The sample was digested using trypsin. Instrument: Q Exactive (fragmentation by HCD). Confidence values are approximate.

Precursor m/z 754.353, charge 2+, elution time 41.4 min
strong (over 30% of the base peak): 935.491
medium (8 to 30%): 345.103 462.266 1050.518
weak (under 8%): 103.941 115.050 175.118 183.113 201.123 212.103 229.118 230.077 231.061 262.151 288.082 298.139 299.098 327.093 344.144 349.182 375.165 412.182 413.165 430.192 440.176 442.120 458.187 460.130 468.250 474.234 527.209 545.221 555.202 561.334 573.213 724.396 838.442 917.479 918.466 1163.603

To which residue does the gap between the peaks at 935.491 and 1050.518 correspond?
Measured gap 115.027 versus residue mass 115.027: a match to aspartate (D).

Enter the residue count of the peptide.
14 amino acid residues.

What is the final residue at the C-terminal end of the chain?
Arginine (R)

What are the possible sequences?
GGDDLDPNYVLSSR - 99%

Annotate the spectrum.
115.050 [b2]; 175.118 [y1]; 183.113 [internal LS-H2O]; 201.123 [internal LS]; 212.103 [internal PN]; 229.118 [internal DL]; 230.077 [b3]; 231.061 [internal DD]; 262.151 [y2]; 288.082 [internal GDD]; 327.093 [b4-H2O]; 344.144 [internal DDL]; 345.103 [b4]; 349.182 [y3]; 375.165 [internal PNY]; 430.192 [a5]; 440.176 [b5-H2O]; 458.187 [b5]; 462.266 [y4]; 468.250 [y8++]; 474.234 [internal PNYV]; 545.221 [a6]; 555.202 [b6-H2O]; 561.334 [y5]; 573.213 [b6]; 724.396 [y6]; 838.442 [y7]; 917.479 [y8-H2O]; 918.466 [y8-NH3]; 935.491 [y8]; 1050.518 [y9]; 1163.603 [y10]